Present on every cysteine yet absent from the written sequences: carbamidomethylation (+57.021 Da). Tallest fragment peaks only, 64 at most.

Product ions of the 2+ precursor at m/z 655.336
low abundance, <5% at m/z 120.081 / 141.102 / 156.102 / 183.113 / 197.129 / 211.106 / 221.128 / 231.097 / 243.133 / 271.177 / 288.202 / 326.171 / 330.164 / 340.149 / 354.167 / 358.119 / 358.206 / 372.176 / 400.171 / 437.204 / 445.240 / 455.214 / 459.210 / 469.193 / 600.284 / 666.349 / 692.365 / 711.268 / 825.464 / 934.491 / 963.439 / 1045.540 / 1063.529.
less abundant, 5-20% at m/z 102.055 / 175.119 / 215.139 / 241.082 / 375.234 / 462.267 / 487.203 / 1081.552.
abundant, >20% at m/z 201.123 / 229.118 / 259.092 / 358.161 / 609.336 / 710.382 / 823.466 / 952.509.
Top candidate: DLEEITFSSLR
Conf.: confident
Mods: none | Elemental formula: C57H92N14O21 | Calculated mass: 1308.6561 Da | Explained intensity: 93% | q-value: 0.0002 | Protein match: Large ribosomal subunit protein uL15 (rplO, A0A0B2E160) | Protein positions: 86-96 | Species: Helicobacter pylori
Peak annotations: 175.119: y1; 288.202: y2; 375.234: y3; 462.267: y4; 609.336: y5; 710.382: y6; 823.466: y7; 952.509: y8; 1081.552: y9; 229.118: b2; 358.161: b3; 487.203: b4; 600.284: b5; 271.177: y2-NH3; 358.206: y3-NH3; 445.240: y4-NH3; 934.491: y8-H2O; 211.106: b2-H2O; 340.149: b3-H2O; 469.193: b4-H2O; 201.123: a2; 330.164: a3; 459.210: a4; 197.129: internal IT-H2O; 215.139: internal IT; 231.097: internal EE-CO; 241.082: internal EE-H2O; 243.133: internal LE; 259.092: internal EE; 354.167: internal LEE-H2O; 372.176: internal LEE; 102.055: imm E; 120.081: imm F

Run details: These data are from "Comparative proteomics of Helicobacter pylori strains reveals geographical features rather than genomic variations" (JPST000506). The study profiles the whole proteomes of 7 Helicobacter pylori strains by LC-MS/MS. It searches the data against a non-redundant tryptic peptide database built from 52 sequenced H. pylori genomes, so that strains without a sequenced genome can also be analysed. Strains are clustered by proteome profile and compared with genome-based clustering, and phosphorylation sites are identified. Recorded for this sample: organism: Helicobacter pylori. The sample was digested using trypsin.